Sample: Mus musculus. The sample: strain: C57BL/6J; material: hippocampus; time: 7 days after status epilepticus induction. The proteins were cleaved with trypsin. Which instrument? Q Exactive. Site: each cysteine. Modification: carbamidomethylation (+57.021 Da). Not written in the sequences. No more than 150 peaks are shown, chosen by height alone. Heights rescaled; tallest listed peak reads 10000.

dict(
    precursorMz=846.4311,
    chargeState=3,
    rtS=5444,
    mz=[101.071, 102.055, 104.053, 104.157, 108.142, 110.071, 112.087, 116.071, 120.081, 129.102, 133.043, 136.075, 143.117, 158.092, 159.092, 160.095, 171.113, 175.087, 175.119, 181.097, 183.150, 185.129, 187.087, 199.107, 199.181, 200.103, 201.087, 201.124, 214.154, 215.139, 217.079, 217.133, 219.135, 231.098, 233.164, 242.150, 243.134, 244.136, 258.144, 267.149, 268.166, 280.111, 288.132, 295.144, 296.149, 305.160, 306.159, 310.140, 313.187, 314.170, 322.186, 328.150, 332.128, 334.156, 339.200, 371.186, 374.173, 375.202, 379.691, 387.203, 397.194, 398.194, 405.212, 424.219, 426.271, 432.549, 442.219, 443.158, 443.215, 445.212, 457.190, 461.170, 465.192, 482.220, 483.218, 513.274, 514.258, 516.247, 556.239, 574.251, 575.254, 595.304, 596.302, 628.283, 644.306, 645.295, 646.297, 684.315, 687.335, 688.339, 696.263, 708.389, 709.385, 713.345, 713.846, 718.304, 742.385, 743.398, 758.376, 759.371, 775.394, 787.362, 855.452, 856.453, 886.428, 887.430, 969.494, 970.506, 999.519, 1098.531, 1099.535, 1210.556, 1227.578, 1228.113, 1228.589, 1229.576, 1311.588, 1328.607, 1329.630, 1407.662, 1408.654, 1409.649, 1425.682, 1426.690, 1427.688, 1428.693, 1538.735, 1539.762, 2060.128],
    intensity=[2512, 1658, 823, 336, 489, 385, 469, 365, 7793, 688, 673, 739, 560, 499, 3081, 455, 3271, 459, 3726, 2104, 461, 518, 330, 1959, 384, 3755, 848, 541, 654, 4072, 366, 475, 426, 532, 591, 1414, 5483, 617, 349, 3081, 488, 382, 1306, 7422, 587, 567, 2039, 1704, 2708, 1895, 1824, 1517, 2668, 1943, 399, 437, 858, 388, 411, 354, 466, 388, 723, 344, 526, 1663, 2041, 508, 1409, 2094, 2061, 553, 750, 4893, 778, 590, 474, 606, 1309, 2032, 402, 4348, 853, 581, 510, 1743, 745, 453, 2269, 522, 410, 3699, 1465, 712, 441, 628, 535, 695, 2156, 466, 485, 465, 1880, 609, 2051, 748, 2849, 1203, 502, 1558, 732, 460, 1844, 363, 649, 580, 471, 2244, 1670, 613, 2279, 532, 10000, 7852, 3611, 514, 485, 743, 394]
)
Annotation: y1+ +R at 175.119, y2+ +F at 322.186, y3+ +C at 482.220, y4+ +L at 595.304, y5+ +L at 708.389, y6+ +F at 855.452, y7+ +N at 969.494, y8+ +E at 1098.531, y9+ +E at 1227.578, y10+ +T at 1328.607, y11+ +P at 1425.682, y11++ at 713.345, b2+ +IE at 243.134, b3+ +M at 374.173, b4+ +A at 445.212, b5+ +E at 574.251, b6+ +L at 687.335, b7+ +A at 758.376, b8+ +Q at 886.428, b9+ +I at 999.519, y1-NH3+ at 158.092, y2-NH3+ at 305.160, y3-NH3+ at 465.192, y9-NH3+ at 1210.556, y10-NH3+ at 1311.588, y11-H2O+ at 1407.662, y11-NH3+ at 1408.654, b5-H2O+ at 556.239, a2+ at 215.139, int PT-CO at 171.113, int PT-H2O at 181.097, int LA at 185.129, int PT at 199.107, int AQ at 200.103, int AE at 201.087, int QI-CO at 214.154, int TE at 231.098, int QI at 242.150, int PTE-H2O at 310.140, int LAQ at 313.187, int AEL at 314.170, int PTE at 328.150, int EMA at 332.128, int NFL at 375.202, int LLC at 387.203, int LAQI at 426.271, int PTEE at 457.190, int EMAE at 461.170, int PTEENF at 718.304, Q immonium at 101.071, E immonium at 102.055, M immonium at 104.053, R-NH3 immonium at 112.087, F immonium at 120.081, C(cam) immonium at 133.043, b2+ M+1 at 244.136, y3+ M+1 at 483.218, b5+ M+1 at 575.254, y4+ M+1 at 596.302, b6+ M+1 at 688.339, y11++ M+1 at 713.846, y6+ M+1 at 856.453, b8+ M+1 at 887.430, y8+ M+1 at 1099.535, y9+ M+1 at 1228.589, y11-NH3+ M+1 at 1409.649, y11+ M+1 at 1426.690, y11+ M+2 at 1427.688, y11+ M+3 at 1428.693
Proposed peptide: IEMAELAQILPTEENFLLCFR
Chance of being right: 99%
Mods: only the fixed ones | Calculated monoisotopic mass: 2536.2706 Da | Error: +0.4 ppm | Matched intensity: 71% | Bond coverage: 19 of 20 | From protein: Calretinin (Calb2, Q08331) | Measured neutral mass: 2536.271 Da | Residues the ladder does not order: I1-E2